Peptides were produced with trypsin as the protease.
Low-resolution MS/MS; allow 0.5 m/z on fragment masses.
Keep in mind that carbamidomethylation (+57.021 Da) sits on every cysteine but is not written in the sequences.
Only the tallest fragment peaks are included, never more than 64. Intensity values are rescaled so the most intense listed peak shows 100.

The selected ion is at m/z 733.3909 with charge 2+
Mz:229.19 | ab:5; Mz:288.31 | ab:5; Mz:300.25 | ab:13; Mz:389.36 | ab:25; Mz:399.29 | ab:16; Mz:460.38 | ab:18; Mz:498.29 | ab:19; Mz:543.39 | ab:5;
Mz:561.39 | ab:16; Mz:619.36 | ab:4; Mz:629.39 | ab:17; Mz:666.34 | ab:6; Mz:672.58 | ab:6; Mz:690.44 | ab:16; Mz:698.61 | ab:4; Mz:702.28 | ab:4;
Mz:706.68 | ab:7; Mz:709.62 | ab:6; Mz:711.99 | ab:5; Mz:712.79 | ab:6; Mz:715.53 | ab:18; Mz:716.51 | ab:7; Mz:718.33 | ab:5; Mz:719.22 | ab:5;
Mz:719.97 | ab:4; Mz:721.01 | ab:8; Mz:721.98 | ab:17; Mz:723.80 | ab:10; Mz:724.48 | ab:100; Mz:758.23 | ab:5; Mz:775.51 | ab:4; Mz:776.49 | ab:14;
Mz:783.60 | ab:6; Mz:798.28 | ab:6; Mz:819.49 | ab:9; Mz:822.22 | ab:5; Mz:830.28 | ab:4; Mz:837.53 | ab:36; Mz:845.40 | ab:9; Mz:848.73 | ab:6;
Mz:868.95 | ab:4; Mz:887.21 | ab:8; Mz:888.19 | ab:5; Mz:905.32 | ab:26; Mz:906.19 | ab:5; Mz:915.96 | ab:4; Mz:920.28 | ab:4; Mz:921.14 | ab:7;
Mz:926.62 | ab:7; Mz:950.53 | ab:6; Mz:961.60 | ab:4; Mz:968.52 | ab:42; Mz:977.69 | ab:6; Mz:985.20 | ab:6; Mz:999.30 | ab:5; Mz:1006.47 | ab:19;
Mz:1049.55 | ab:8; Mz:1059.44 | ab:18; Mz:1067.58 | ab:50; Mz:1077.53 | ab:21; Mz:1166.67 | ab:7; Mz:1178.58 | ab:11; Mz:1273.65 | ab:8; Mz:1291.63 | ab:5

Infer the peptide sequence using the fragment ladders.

Precursor at m/z 733.3909 and 2+, hence neutral mass 1464.767 Da.

Start at 19.018 (water plus a proton) and follow the y series from the C-terminus:
y2 288.31: +269.29 = a gap that may be L/I + R (this step gives no order)
y3 389.36: +101.05 = T
y4 460.38: +71.02 = A
y5 561.39: +101.01 = T
y6 690.44: +129.05 = E
y7 837.53: +147.09 = F
y8 968.52: +130.99 = M
y9 1067.58: +99.06 = V
y10 1166.67: +99.09 = V
How far from the last y ion to MH+? 299.10 = a gap that may be L/I + W (this step gives no order)

Starting from a proton (1.007), the b series reads from the N-terminus:
b2 229.19: +228.18 = a gap that may be D + L/I, or E + V, or M + P, or N + N (this step gives no order)
b3 300.25: +71.06 = A
b4 399.29: +99.04 = V
b5 498.29: +99.00 = V
b6 629.39: +131.10 = M
b7 776.49: +147.10 = F
b9 1006.47: +229.98 = a gap that may be D + D, or E + T, or M + V (this step gives no order)
b10 1077.53: +71.06 = A
b11 1178.58: +101.05 = T
b12 1291.63: +113.05 = L/I
Subtracting water and the last b ion from MH+: 156.13 = R

Sequence with mass gaps: [228.18]AVVMFETATLR. Each L may be isoleucine.

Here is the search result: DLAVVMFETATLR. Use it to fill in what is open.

The gap of 228.18 is DL, calculated 228.111.
Total: 1464.765 Da calculated, 1464.767 Da from the precursor.

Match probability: 99%
Explained peaks: y2 at 288.31; y3 at 389.36; y4 at 460.38; y5 at 561.39; y6 at 690.44; y7 at 837.53; y8 at 968.52; y9 at 1067.58; y10 at 1166.67; y11 2+ at 619.36; b2 at 229.19; b3 at 300.25; b4 at 399.29; b5 at 498.29; b6 at 629.39; b7 at 776.49; b9 at 1006.47; b10 at 1077.53; b11 at 1178.58; b12 at 1291.63; y5-H2O at 543.39; y7-H2O at 819.49; y8-H2O at 950.53; b12-H2O at 1273.65; y9-H2O or a10 at 1049.55; p-H2O 2+ at 724.48